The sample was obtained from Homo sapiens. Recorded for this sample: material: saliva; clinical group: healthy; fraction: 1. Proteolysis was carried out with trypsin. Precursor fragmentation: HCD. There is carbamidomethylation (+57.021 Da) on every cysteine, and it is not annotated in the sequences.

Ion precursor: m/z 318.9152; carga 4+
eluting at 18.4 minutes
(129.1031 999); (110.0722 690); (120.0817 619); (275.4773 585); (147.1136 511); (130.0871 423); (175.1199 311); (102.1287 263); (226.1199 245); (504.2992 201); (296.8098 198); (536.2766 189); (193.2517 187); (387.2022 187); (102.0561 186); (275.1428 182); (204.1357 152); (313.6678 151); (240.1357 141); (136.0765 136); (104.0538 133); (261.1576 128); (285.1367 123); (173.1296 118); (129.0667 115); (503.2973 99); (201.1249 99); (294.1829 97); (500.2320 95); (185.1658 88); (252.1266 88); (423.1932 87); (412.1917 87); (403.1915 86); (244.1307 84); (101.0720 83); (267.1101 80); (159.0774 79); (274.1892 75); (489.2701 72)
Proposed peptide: KQQDFHEVNK, confident, 99%
PTMs: none
Elemental formula: C55H85N17O18
Theoretical neutral mass: 1271.6258 Da
Backbone bonds with an ion: 6 of 9
Source protein: Sciellin (SCEL, O95171)
Location: 26-35
Organism: Homo sapiens
Measured neutral mass: 1271.632 Da
Ion assignments: 101.0720 is imm Q | 102.0561 is imm E | 110.0722 is imm H | 120.0817 is imm F | 129.1031 is y1-H2O | 130.0871 is y1-NH3 | 147.1136 is y1 | 240.1357 is b2-NH3 | 244.1307 is y2-NH3 | 261.1576 is y2 | 296.8098 is y7+++ | 313.6678 is y5++ | 387.2022 is y6++ | 489.2701 is y4 | 500.2320 is y8-NH3++